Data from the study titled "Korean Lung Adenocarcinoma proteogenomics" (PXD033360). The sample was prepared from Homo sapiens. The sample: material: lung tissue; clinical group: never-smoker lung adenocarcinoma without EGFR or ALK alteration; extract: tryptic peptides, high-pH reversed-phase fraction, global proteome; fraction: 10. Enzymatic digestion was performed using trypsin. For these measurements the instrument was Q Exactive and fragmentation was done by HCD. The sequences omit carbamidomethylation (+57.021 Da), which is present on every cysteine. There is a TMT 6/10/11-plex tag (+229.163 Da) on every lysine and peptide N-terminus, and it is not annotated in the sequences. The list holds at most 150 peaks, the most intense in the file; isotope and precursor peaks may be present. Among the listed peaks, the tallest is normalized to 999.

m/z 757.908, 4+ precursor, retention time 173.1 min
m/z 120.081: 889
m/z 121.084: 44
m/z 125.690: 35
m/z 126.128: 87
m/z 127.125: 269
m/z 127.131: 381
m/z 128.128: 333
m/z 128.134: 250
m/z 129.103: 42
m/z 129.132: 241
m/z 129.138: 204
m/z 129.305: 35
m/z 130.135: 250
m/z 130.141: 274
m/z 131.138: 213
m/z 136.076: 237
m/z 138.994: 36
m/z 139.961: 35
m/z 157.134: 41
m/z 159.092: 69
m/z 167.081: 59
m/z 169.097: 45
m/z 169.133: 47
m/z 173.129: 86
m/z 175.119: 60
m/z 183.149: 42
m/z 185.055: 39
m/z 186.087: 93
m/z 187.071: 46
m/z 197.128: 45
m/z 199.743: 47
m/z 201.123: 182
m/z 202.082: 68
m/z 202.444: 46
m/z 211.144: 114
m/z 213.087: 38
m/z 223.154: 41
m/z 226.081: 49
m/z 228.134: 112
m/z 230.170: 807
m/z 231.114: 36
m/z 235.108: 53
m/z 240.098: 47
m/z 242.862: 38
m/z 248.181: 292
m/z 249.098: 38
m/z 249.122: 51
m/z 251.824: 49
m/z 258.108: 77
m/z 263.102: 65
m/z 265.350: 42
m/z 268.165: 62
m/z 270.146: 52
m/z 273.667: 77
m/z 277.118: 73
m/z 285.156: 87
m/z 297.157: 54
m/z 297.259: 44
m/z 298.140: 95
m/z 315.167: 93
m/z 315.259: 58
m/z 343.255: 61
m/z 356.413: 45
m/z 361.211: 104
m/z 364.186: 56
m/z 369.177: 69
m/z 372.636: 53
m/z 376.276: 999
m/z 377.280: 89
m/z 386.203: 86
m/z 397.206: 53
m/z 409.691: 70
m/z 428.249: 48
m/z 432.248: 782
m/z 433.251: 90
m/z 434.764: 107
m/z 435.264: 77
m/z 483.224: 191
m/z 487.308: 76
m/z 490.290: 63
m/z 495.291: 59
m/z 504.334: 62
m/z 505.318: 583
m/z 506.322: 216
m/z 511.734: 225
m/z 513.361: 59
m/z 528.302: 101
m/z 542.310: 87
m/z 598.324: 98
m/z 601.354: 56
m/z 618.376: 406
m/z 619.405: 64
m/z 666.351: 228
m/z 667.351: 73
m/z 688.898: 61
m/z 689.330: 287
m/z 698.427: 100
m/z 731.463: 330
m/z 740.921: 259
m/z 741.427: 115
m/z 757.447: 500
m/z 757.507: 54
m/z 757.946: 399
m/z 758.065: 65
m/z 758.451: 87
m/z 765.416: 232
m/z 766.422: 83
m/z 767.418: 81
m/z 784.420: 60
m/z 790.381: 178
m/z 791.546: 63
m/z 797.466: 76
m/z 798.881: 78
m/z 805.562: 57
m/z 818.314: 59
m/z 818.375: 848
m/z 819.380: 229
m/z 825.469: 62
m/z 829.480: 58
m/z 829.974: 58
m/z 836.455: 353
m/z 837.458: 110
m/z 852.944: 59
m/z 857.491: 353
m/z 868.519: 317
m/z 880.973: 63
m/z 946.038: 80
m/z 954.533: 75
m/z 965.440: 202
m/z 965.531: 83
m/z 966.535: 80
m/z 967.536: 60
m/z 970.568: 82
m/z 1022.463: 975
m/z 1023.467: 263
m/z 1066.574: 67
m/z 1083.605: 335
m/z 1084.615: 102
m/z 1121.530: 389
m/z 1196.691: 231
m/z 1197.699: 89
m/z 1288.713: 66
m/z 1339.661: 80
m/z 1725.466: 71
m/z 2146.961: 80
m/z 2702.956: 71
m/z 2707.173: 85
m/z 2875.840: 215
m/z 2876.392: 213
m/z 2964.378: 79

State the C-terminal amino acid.
Lysine (K).

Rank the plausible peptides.
1. MAPCEFGVLNSLANVLSQHLNQK (99%)

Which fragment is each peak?
120.08: F immonium, 121.08: F immonium isotope, 126.13: reporter, 127.13: reporter, 127.13: reporter, 128.13: reporter, 128.13: reporter, 129.13: reporter, 129.14: reporter, 130.14: reporter, 130.14: reporter, 131.14: reporter, 169.10: int AP, 173.13: int SL-CO, 186.09: int AN, 201.12: int SL, 202.08: int NS, 228.13: int LN, 230.17: intact tag, 249.12: int EF-CO, 277.12: int EF, 285.16: int ANV, 297.16: int LNS-H2O, 315.17: int LNS, 361.21: b1, 376.28: y1, 377.28: y1 isotope, 386.20: int NSLA, 428.25: int LNSL, 432.25: b2, 433.25: b2 isotope, 434.76: y5^2+, 435.26: y5^2+ isotope, 487.31: y2-NH3, 504.33: y2, 542.31: y7^2+, 601.35: y3-NH3, 618.38: y3, 689.33: b4, 731.46: y4, 740.92: y11^2+, 741.43: y11^2+ isotope, 790.38: a5, 797.47: y12^2+, 818.38: b5, 819.38: b5 isotope, 868.52: y5, 946.04: y15-NH3^2+, 965.44: b6, 1022.46: b7, 1023.47: b7 isotope, 1066.57: y7-NH3, 1083.61: y7, 1084.62: y7 isotope, 1121.53: b8, 1196.69: y8, 1197.70: y8 isotope

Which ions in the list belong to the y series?
y1, y2, y3, y4, y5, y7, y8, y11 and y12.

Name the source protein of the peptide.
HLA class II histocompatibility antigen, DM beta chain (HLA-DMB, P28068), residues 61 to 83.

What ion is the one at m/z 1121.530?
The peak at m/z 1121.530 is b8: the first 8 residues (MAPCEFGV), charge 1+.

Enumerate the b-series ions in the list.
b1, b2, b4, b5, b6, b7 and b8.